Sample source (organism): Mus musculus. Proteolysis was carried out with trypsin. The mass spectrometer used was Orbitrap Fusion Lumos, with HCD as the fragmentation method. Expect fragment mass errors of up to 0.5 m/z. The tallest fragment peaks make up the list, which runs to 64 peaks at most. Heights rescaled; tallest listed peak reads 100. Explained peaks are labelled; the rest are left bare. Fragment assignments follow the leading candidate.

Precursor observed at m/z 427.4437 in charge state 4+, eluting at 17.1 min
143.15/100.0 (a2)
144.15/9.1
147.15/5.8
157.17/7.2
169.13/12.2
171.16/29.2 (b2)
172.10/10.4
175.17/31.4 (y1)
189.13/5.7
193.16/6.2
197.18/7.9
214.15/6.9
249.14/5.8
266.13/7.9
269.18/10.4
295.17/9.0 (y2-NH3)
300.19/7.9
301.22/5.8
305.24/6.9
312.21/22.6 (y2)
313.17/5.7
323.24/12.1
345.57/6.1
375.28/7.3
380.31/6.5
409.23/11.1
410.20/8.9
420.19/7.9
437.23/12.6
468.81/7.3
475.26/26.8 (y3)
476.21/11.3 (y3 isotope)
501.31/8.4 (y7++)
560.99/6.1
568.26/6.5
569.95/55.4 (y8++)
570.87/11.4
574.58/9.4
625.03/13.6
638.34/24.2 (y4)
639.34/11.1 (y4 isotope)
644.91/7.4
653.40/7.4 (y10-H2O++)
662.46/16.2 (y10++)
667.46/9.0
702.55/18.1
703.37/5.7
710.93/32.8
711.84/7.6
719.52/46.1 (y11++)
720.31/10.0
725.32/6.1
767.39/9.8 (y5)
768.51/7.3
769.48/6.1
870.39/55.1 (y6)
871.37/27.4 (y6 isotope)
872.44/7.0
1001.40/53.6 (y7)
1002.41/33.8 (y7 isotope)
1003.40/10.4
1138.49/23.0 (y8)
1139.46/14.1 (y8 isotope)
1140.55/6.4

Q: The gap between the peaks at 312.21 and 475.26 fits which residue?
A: A residue mass of 163.06, that of tyrosine (Y), matches the observed gap of 163.05.

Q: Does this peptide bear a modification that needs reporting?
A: No.

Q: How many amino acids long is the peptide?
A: Its length is 14 residues.

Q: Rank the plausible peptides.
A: VAVNGQHMCEYYHR
Probability: 99%

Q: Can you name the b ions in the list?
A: b2.

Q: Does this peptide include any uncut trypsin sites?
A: No site was missed.

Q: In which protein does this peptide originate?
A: Galectin-9 (Lgals9, O08573), residues 317 to 330.